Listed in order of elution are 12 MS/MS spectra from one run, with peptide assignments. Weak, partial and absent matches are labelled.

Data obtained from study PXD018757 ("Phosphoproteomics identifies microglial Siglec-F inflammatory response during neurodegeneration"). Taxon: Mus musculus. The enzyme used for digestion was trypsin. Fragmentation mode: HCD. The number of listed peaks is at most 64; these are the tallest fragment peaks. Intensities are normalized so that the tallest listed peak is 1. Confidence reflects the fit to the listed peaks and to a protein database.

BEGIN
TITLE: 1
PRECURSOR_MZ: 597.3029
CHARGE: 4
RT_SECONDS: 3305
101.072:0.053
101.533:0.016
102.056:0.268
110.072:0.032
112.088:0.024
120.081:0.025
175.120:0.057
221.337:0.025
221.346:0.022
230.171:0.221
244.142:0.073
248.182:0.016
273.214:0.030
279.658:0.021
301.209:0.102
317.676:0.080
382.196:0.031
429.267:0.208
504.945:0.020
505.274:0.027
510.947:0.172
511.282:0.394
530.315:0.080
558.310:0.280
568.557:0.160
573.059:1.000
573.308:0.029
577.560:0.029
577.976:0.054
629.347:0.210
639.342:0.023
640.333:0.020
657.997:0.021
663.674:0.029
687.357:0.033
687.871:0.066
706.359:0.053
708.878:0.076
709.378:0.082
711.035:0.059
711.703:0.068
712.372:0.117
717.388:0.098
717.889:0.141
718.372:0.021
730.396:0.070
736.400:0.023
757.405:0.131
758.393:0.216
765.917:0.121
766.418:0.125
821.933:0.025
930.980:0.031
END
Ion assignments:
y(1): 175.12
b(1): 301.21
b(2): 429.27
b(3): 558.31
b(4): 629.35
b(5): 758.39
y(2)-H3PO4: 244.14
y(5)-H3PO4++: 317.68
y(6)-H3PO4++: 382.20
y(10)-H3PO4++: 717.39
y(11)-H3PO4++: 765.92
a(1): 273.21
a(3): 530.32
a(5): 730.40
imm. Q: 101.07
imm. E: 102.06
imm. R-NH3: 112.09
imm. F: 120.08
whole tag: 230.17
y(10)-H3PO4++ isotope: 717.89
y(11)-H3PO4++ isotope: 766.42
Sequences that fit:
- (tmt)-AQEAEPPK(tmt)SEESFRS(ph)R 80%
- (tmt)-AQEAEPPK(tmt)SEES(ph)FRSR 20%
The fragments leave the site open.
Protein match: Protein unc-13 homolog A (Unc13a, Q4KUS2)

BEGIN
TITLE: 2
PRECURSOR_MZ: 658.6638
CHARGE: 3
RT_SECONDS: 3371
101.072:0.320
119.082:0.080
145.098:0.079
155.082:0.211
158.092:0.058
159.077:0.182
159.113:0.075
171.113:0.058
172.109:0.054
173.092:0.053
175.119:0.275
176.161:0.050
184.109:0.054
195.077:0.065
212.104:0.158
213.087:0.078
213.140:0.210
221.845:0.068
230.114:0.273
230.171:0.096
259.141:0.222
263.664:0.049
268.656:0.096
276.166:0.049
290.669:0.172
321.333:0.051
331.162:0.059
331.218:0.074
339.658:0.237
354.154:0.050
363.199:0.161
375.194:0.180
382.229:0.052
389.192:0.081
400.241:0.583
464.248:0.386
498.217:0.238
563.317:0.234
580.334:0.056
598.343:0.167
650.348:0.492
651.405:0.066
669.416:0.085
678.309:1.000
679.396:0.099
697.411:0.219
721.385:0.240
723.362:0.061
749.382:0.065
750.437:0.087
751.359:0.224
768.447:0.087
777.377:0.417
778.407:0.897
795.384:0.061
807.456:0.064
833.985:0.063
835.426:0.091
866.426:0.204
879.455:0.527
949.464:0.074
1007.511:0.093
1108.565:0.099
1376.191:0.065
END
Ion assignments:
y(1): 175.12
y(2): 276.17
y(3): 363.20
y(4): 464.25
y(5): 563.32
y(6): 650.35
y(7): 721.39
y(8): 778.41
y(9): 879.46
y(10): 1007.51
y(11): 1108.57
b(1): 331.22
b(2): 498.22
b(5): 795.38
b(6): 866.43
y(1)-NH3: 158.09
y(2)-NH3: 259.14
b(2)-H3PO4: 400.24
b(4)-H3PO4: 598.34
b(4)-H2O: 678.31
b(5)-H3PO4: 697.41
b(5)-H2O: 777.38
b(6)-H3PO4: 768.45
b(7)-H2O: 949.46
int. AT-CO: 145.10
int. AT-H2O: 155.08
int. TG: 159.08
int. VA: 171.11
int. AT: 173.09
int. TQ-H2O: 212.10
int. TQ: 230.11
int. TQT: 331.16
imm. Q: 101.07
whole tag: 230.17
Sequences that fit:
- (tmt)-TS(ph)PTVATQTGASVTSTR 98%
Backbone bonds with an ion: 14 of 16; Protein match: Protein FAM117B (Fam117b, Q3U3E2); Order taken from the database: P3-V5

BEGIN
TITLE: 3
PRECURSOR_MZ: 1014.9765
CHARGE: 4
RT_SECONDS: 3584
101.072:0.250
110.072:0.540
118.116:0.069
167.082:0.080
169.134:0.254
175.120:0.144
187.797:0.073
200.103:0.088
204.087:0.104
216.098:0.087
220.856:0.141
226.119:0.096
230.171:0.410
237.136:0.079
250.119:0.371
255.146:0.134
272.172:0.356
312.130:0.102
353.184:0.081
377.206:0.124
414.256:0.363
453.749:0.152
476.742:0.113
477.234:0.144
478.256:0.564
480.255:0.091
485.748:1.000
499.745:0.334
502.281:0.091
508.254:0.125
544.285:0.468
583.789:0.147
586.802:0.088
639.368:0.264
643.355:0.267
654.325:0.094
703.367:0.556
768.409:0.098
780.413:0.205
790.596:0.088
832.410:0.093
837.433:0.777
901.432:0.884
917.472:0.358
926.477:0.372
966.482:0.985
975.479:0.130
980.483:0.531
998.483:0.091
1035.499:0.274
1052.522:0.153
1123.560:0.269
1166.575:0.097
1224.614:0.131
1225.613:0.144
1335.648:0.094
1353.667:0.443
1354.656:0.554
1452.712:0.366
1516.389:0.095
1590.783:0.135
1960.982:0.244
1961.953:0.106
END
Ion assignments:
y(1): 175.12
y(2): 272.17
y(5): 544.29
y(6): 643.36
y(7): 780.41
y(8): 837.43
y(10): 1052.52
y(11): 1123.56
y(12): 1224.61
y(13): 1353.67
y(14): 1452.71
y(19)++: 980.48
b(1): 377.21
b(2): 478.26
b(4): 703.37
b(5): 832.41
y(2)-NH3: 255.15
y(10)-NH3: 1035.50
y(13)-H2O: 1335.65
b(2)-CH4SO: 414.26
b(4)-CH4SO: 639.37
b(5)-CH4SO: 768.41
b(6)-H3PO4: 901.43
b(7)-H3PO4: 998.48
b(9)-H3PO4: 1166.58
int. QA: 200.10
int. SQ: 216.10
int. PQ: 226.12
int. HV: 237.14
int. SSH: 312.13
int. PPAS: 353.18
int. PVSSH: 508.25
imm. Q: 101.07
imm. H: 110.07
whole tag: 230.17
y(12) isotope: 1225.61
Sequences that fit:
- (tmt)-M(ox)TPQES(ph)PPASSSSSQAAQPVSSHVETASQGHVGSQPR 99%
Backbone bonds with an ion: 16 of 36; Protein match: 5'-3' exoribonuclease 1 (Xrn1, P97789); Order taken from the database: P3-Q4, S6-Q18, P19-H23, S28-Q29, G33-Q35

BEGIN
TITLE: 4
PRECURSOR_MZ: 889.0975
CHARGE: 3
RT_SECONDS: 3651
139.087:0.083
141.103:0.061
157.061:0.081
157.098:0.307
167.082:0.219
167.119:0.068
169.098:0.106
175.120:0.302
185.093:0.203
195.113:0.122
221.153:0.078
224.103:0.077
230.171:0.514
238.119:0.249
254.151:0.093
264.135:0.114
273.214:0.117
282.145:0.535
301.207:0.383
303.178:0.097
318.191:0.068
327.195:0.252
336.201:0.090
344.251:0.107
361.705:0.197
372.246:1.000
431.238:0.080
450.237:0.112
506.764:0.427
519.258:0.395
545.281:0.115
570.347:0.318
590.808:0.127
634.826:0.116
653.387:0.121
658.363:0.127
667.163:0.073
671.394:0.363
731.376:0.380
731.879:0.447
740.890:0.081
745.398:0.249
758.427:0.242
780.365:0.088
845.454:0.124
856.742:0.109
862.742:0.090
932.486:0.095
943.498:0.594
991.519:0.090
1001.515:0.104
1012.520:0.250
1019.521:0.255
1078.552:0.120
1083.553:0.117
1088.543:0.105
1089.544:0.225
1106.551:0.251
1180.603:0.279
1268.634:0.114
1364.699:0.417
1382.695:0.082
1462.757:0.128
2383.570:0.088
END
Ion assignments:
y(1): 175.12
y(3): 303.18
y(4): 431.24
y(5): 545.28
y(6): 658.36
y(7): 745.40
y(9): 943.50
y(15)++: 780.37
b(1): 301.21
b(2): 372.25
b(4): 570.35
b(5): 671.39
b(6): 758.43
b(7): 845.45
b(8): 932.49
b(9): 1019.52
b(10): 1106.55
y(10)-H3PO4: 1012.52
y(10)-H3PO4++: 506.76
y(11)-H3PO4: 1083.55
y(12)-H3PO4: 1180.60
y(12)-H3PO4++: 590.81
y(14)-H3PO4: 1364.70
y(15)-H3PO4++: 731.38
b(5)-H2O: 653.39
b(9)-H2O: 1001.52
b(10)-H2O: 1088.54
a(1): 273.21
a(2): 344.25
int. AP-CO: 141.10
int. SP-CO: 157.10
int. SP-H2O: 167.08
int. PP-CO: 167.12
int. AP: 169.10
int. SP: 185.09
int. PP: 195.11
int. SPP-H2O: 264.14
int. SPP: 282.15
int. PPSPA: 450.24
whole tag: 230.17
y(15)-H3PO4++ isotope: 731.88
Sequences that fit:
- (tmt)-AAPTTSSSSSPPSPAS(ph)PTSLNQGAR 99%
Backbone bonds with an ion: 16 of 24; Order taken from the database: P3-T4, P11-S16, P17-T18, G23-A24

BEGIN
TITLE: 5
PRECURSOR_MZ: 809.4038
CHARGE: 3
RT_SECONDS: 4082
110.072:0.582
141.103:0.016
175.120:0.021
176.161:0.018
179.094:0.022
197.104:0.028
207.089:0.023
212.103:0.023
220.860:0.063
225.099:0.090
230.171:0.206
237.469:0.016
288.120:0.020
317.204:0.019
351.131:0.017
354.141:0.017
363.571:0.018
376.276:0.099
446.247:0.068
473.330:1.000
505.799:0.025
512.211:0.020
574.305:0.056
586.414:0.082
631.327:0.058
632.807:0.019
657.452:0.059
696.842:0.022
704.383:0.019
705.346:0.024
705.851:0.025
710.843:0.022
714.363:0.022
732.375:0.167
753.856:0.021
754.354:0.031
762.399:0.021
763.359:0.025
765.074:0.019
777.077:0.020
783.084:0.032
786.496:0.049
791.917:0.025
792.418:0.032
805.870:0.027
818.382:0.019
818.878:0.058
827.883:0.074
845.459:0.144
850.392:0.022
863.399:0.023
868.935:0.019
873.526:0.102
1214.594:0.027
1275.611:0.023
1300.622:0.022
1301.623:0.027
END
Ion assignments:
y(1): 376.28
y(2): 473.33
y(3): 586.41
y(4): 657.45
y(5): 786.50
y(6): 873.53
y(7)++: 505.80
b(1): 317.20
b(2): 446.25
b(3): 574.31
b(4): 631.33
b(5): 732.38
b(6): 845.46
b(5)-H2O: 714.36
a(5): 704.38
int. HS-CO: 197.10
int. HS-H2O: 207.09
int. HS: 225.10
int. SEA: 288.12
int. HSE: 354.14
imm. H: 110.07
whole tag: 230.17
Sequences that fit:
- (tmt)-SEQGTLTSSES(ph)HSEAIPK(tmt) 30%
- (tmt)-SEQGTLTS(ph)SESHSEAIPK(tmt) 30%
- (tmt)-SEQGTLTSS(ph)ESHSEAIPK(tmt) 25%
- (tmt)-SEQGTLT(ph)SSESHSEAIPK(tmt) 15%
The fragments leave the site open.
Protein match: Disks large-associated protein 4 (Dlgap4, B1AZP2)

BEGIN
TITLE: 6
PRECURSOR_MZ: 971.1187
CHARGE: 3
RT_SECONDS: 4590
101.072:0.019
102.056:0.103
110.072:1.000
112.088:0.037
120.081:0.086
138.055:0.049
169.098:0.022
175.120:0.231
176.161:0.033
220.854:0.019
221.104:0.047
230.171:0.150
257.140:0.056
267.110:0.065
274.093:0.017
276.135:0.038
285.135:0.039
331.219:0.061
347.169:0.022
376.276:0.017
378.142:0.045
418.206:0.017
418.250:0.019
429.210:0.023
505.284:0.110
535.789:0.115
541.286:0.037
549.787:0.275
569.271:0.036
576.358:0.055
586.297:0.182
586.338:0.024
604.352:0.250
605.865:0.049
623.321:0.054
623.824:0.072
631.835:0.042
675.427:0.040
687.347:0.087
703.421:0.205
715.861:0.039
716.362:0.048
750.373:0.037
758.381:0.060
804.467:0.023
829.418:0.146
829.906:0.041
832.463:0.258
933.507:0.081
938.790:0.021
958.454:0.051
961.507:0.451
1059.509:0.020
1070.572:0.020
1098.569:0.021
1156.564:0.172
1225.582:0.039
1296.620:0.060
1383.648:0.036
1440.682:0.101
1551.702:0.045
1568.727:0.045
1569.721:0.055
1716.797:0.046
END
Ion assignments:
y(1): 175.12
y(3): 347.17
y(4): 418.21
y(6): 586.30
y(7): 687.35
y(8): 758.38
y(9): 829.42
y(10): 958.45
y(11): 1059.51
y(12): 1156.56
b(1): 331.22
b(2): 418.25
b(3): 505.28
b(4): 604.35
b(5): 703.42
b(6): 832.46
b(7): 961.51
b(8): 1098.57
b(8)++: 549.79
b(9)++: 623.32
b(11)++: 715.86
y(6)-NH3: 569.27
y(6)-NH3++: 285.14
y(13)-H3PO4: 1225.58
y(14)-H3PO4: 1296.62
y(15)-H3PO4: 1383.65
y(16)-H3PO4: 1440.68
y(17)-H3PO4: 1568.73
b(4)-H2O: 586.34
b(12)-H2O++: 750.37
a(4): 576.36
a(5): 675.43
a(6): 804.47
a(7): 933.51
a(8): 1070.57
int. PA: 169.10
int. EH: 267.11
int. FQ: 276.14
imm. Q: 101.07
imm. E: 102.06
imm. H: 110.07
imm. R-NH3: 112.09
imm. F: 120.08
whole tag: 230.17
b(9)++ isotope: 623.82
b(11)++ isotope: 716.36
y(17)-H3PO4 isotope: 1569.72
Sequences that fit:
- (tmt)-TSSVVEEHFQGSAS(ph)PTEAATPAAGDR 80%
- (tmt)-TSSVVEEHFQGS(ph)ASPTEAATPAAGDR 15%
The fragments leave the site open.
Protein match: Zinc finger ZZ-type and EF-hand domain-containing protein 1 (Zzef1, Q5SSH7)

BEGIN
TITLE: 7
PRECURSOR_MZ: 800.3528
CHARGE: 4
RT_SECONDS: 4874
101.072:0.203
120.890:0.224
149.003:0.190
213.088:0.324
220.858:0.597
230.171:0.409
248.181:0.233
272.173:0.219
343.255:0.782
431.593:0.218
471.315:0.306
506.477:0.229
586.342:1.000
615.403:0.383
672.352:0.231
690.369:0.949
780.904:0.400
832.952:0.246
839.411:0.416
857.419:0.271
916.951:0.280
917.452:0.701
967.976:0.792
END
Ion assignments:
y(2): 272.17
y(6): 690.37
b(1): 343.26
b(2): 471.32
b(3): 586.34
y(17)-H3PO4++: 916.95
b(6)-H3PO4: 857.42
int. DP: 213.09
imm. Q: 101.07
whole tag: 230.17
Sequences that fit:
- (tmt)-LQDS(ph)SDPDTGSEEEVSSRLS(ph)PPHSPR 25%
- (tmt)-LQDSS(ph)DPDTGSEEEVSSRLS(ph)PPHSPR 25%
- (tmt)-LQDS(ph)SDPDTGS(ph)EEEVSSRLSPPHSPR 5%
- other 45%
The fragments leave the site open.

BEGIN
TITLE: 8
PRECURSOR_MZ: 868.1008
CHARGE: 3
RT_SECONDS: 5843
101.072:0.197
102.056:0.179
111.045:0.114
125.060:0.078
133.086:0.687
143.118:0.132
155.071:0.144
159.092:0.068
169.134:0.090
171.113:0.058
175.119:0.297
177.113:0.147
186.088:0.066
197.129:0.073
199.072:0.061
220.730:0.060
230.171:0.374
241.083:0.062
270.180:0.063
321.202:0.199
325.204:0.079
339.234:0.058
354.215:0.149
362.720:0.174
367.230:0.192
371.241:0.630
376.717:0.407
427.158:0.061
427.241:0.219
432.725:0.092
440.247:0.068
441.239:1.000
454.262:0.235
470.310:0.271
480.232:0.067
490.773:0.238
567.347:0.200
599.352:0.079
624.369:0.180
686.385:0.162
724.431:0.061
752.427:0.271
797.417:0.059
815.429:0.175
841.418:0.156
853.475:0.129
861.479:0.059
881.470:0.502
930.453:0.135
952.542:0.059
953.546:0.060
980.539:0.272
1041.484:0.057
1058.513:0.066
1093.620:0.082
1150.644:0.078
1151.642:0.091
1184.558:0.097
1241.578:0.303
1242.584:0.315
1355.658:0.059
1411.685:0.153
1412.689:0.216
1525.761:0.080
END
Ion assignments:
y(1): 175.12
y(3): 371.24
y(4): 470.31
y(5): 599.35
y(6): 686.39
y(7): 815.43
y(8): 930.45
y(9): 1058.51
b(1): 367.23
b(2): 454.26
b(3): 567.35
b(4): 624.37
b(5): 752.43
b(5)++: 376.72
b(6): 881.47
b(6)++: 441.24
b(7): 980.54
b(7)++: 490.77
b(8): 1093.62
b(9): 1150.64
y(3)-NH3: 354.22
y(7)-H2O: 797.42
y(9)-NH3: 1041.48
y(11)-H3PO4: 1184.56
y(12)-H3PO4: 1241.58
y(14)-H3PO4: 1411.69
b(6)-NH3++: 432.73
a(1): 339.23
a(5): 724.43
a(6): 853.48
a(7): 952.54
int. LG-CO: 143.12
int. VP-CO: 169.13
int. LG: 171.11
int. GQ: 186.09
int. VP: 197.13
int. VIG: 270.18
imm. Q: 101.07
imm. E: 102.06
whole tag: 230.17
a(7) isotope: 953.55
b(9) isotope: 1151.64
y(12)-H3PO4 isotope: 1242.58
y(14)-H3PO4 isotope: 1412.69
Sequences that fit:
- (tmt)-HSLGQEVIGIGGS(ph)QDESEVPVR 99%
Backbone bonds with an ion: 17 of 21; Protein match: 182 kDa tankyrase-1-binding protein (Tnks1bp1, P58871); Order taken from the database: I10-S13, P20-V21

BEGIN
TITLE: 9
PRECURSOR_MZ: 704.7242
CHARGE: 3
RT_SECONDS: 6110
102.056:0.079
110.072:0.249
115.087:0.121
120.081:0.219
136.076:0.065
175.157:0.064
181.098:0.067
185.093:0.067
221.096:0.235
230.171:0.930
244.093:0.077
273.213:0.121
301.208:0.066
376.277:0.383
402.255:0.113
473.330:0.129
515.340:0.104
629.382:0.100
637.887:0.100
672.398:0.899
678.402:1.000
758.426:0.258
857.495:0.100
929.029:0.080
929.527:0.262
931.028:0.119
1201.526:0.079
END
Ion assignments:
y(1): 376.28
b(1): 301.21
b(2): 402.26
b(3): 515.34
b(5): 758.43
b(6): 857.50
a(1): 273.21
whole tag: 230.17
Sequences that fit:
- (tmt)-ATIQDVLRSDS(ph)QLK(tmt) 55%
- (tmt)-ATIQDVLRS(ph)DSQLK(tmt) 30%
The fragments leave the site open.
Protein match: AP-2 complex subunit alpha-2 (Ap2a2, P17427)

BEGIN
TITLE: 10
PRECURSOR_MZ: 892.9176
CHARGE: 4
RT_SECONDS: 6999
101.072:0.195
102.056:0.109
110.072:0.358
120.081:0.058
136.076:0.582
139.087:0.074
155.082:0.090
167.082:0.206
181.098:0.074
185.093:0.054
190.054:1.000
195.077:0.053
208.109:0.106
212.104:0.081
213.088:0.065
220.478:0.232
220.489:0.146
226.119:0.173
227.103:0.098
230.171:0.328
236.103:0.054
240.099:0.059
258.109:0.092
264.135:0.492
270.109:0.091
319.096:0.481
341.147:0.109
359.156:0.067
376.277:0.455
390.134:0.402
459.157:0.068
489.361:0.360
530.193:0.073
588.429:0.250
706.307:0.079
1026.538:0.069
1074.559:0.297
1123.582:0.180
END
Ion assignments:
y(1): 376.28
y(2): 489.36
y(3): 588.43
y(17)++: 1074.56
b(1): 190.05
b(2): 319.10
b(3): 390.13
b(4)-H2O: 459.16
b(5)-H2O: 530.19
int. PS-H2O: 167.08
int. PS: 185.09
int. QP: 226.12
int. EQ-H2O: 240.10
int. EQ: 258.11
int. EASA: 359.16
imm. Q: 101.07
imm. E: 102.06
imm. H: 110.07
imm. F: 120.08
whole tag: 230.17
Sequences that fit:
- (ac)-M(ox)EASAAEQPSS(ph)PPPPLGDHC(cam)IHDGDFVVLK(tmt) 40%
- (ac)-M(ox)EAS(ph)AAEQPSSPPPPLGDHC(cam)IHDGDFVVLK(tmt) 10%
- (ac)-M(ox)EASAAEQPS(ph)SPPPPLGDHC(cam)IHDGDFVVLK(tmt) 10%
- other 40%
The fragments leave the site open.

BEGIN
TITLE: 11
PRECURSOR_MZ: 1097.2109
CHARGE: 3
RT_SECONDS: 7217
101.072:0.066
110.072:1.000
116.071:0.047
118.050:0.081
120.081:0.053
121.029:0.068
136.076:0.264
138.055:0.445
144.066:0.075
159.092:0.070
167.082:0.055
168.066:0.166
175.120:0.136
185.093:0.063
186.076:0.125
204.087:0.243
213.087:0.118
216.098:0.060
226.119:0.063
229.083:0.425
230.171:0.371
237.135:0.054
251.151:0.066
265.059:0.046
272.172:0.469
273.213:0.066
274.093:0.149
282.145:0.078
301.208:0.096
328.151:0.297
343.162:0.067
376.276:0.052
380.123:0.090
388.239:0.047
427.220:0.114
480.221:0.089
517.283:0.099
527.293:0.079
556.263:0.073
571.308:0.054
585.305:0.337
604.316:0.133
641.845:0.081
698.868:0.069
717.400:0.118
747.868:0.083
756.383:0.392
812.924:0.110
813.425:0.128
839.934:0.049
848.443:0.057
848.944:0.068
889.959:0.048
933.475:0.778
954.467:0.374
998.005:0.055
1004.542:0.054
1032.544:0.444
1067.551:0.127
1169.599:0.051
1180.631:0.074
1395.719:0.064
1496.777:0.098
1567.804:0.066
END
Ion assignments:
y(1): 175.12
y(2): 272.17
b(1): 301.21
b(2): 388.24
b(3): 517.28
b(4): 604.32
b(5): 717.40
b(7): 933.48
b(8): 1032.54
b(9): 1169.60
b(9)++: 585.31
b(10)++: 641.85
b(11)++: 698.87
b(12)++: 756.38
b(13)++: 812.92
b(14)++: 848.44
y(5)-H3PO4: 527.29
y(9)-H3PO4: 954.47
y(10)-H3PO4: 1067.55
y(11)-H3PO4: 1180.63
y(13)-H3PO4: 1395.72
y(14)-H3PO4: 1496.78
y(15)-H3PO4: 1567.80
b(12)-NH3++: 747.87
b(14)-NH3++: 839.93
b(15)-H2O++: 889.96
b(17)-NH3++: 998.01
a(1): 273.21
a(8): 1004.54
int. PS-H2O: 167.08
int. PS: 185.09
int. SQ: 216.10
int. VH: 237.14
int. HL: 251.15
int. S(ph)P: 265.06
int. LND: 343.16
int. HLND: 480.22
imm. Q: 101.07
imm. H: 110.07
whole tag: 230.17
b(13)++ isotope: 813.43
b(14)++ isotope: 848.94
Sequences that fit:
- (tmt)-ASESITDVHLNDLATSQILPSNESVS(ph)PR 80%
- (tmt)-ASESITDVHLNDLATSQILPSNES(ph)VSPR 15%
The fragments leave the site open.

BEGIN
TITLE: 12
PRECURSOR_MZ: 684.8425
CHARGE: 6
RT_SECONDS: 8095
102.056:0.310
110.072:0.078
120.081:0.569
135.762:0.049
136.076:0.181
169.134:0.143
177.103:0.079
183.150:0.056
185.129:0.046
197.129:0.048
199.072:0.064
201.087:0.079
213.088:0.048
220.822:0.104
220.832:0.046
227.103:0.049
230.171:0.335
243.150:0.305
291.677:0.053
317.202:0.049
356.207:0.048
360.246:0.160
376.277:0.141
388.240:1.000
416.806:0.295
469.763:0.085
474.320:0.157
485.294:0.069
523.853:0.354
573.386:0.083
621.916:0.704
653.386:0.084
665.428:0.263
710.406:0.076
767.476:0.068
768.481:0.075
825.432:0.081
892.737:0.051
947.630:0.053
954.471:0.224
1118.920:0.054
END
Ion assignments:
y(1): 376.28
y(3)++: 416.81
y(4): 947.63
y(4)++: 474.32
y(5)++: 523.85
y(6)++: 573.39
y(7)++: 621.92
y(8)++: 665.43
y(10)++: 767.48
b(1): 317.20
b(2): 388.24
b(3): 485.29
b(5): 653.39
b(6): 710.41
b(7): 825.43
b(8): 954.47
a(2): 360.25
int. PV-CO: 169.13
int. LA: 185.13
int. PV: 197.13
int. AE: 201.09
int. EP: 227.10
imm. E: 102.06
imm. F: 120.08
whole tag: 230.17
Sequences that fit:
- (tmt)-SAPPAGDEPLAETES(ph)ES(ph)EAELAGFSPVVDVK(tmt)K(tmt) 35%
- (tmt)-SAPPAGDEPLAET(ph)ESES(ph)EAELAGFSPVVDVK(tmt)K(tmt) 25%
- (tmt)-SAPPAGDEPLAET(ph)ES(ph)ESEAELAGFSPVVDVK(tmt)K(tmt) 25%
- other 15%
The fragments leave the site open.
Protein match: Reticulophagy regulator 2 (Retreg2, Q6NS82)